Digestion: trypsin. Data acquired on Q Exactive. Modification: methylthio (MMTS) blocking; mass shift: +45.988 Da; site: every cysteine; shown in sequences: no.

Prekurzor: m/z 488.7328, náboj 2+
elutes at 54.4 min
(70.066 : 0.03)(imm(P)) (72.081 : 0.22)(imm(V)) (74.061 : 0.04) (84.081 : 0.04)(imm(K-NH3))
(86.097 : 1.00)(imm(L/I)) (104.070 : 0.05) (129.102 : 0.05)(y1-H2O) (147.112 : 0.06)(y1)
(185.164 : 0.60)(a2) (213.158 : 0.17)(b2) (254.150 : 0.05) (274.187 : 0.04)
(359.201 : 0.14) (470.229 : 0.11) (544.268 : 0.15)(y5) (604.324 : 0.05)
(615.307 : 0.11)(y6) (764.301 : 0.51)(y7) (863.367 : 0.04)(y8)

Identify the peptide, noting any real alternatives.
IVCAGPNEK
Probability correct: 0.99

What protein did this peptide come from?
Glutathione reductase (GLR1, P41921), residues 426 to 434.

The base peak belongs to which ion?
m/z 86.097: imm(L/I), the immonium ion of leucine or isoleucine.